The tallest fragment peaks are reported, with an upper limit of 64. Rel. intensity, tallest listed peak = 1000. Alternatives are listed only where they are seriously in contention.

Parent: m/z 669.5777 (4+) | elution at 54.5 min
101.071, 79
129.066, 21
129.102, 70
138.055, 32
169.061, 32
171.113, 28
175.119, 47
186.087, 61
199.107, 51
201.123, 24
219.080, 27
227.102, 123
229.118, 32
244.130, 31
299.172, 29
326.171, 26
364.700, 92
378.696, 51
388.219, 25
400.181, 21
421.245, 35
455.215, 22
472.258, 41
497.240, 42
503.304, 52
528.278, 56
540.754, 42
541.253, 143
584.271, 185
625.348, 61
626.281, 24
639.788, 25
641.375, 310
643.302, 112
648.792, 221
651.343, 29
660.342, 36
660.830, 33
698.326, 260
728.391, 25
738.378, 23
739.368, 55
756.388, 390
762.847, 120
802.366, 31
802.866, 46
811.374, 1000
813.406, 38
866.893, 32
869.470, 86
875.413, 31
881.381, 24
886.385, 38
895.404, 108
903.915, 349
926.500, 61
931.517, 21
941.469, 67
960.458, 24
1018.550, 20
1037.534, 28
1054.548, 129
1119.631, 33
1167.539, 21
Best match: LDKDGNIIGQPEVESSGGSSSDATRR (prob. 99%)
Modifications: none; Monoisotopic mass: 2674.2794 Da; Error: +0.8 ppm; Matched intensity: 79%; Measured neutral mass: 2674.282 Da; Residues whose order the peaks leave open: L1-D2, K3-N6, G17-D22, A23-R25
Assignments: Imm-Q 101.071, int IG 171.113, y1 175.119, int GQ 186.087, int PE-CO 199.107, a2 201.123, int PE 227.102, b2 229.118, int DK 244.130, int IGQ 299.172, int PEV 326.171, b7^2 378.696, int DGNI 400.181, b4-NH3 455.215, y10^2 497.240, y4 503.304, y11^2 540.754, y16^3 541.253, y12^2 584.271, b6-NH3 626.281, y13-H2O^2 639.788, b6 643.302, y13^2 648.792, y14^2 698.326, a7 728.391, b7-H2O 738.378, b7-NH3 739.368, b7 756.388, y15^2 762.847, y16-H2O^2 802.366, y16-NH3^2 802.866, y16^2 811.374, y17-NH3^2 866.893, b8 869.470, y17^2 875.413, y18-NH3^2 895.404, y18^2 903.915, b9 926.500, y19^2 960.458, b10-NH3 1037.534, b10 1054.548, y12 1167.539

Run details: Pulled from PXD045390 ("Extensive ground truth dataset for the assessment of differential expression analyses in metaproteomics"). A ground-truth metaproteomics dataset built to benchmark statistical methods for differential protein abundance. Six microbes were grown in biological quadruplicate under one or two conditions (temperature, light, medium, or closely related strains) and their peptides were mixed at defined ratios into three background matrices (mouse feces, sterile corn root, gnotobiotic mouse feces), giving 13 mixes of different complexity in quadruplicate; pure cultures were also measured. The proteins were cleaved with trypsin. Run on Orbitrap Exploris 480, fragmented with HCD.